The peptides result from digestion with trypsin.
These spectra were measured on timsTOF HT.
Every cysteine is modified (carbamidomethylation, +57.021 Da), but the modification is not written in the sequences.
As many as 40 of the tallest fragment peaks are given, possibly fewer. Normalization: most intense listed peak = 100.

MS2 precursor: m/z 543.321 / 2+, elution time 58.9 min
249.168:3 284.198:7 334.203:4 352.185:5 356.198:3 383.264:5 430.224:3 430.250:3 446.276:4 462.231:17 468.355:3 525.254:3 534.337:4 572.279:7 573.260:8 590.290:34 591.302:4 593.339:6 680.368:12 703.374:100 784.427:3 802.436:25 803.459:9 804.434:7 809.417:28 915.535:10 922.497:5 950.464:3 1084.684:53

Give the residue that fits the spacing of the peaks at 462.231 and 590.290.
Observed difference: 128.059. Matching residue: glutamine (Q). Residue mass: 128.059.

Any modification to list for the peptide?
None.

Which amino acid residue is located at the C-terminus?
Arginine, symbol R.

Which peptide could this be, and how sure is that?
GLLVLQSEAR, 0.99

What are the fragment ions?
284.198,b3+
352.185,y6++
383.264,b4+
462.231,y4+
572.279,y5-H2O+
573.260,y5-NH3+
590.290,y5+
703.374,y6+
784.427,y7-H2O+
802.436,y7+
915.535,y8+

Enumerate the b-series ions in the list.
b3 and b4.

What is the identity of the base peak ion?
At m/z 703.374 the ion is y6+, which denotes the last 6 residues (LQSEAR), charge 1+.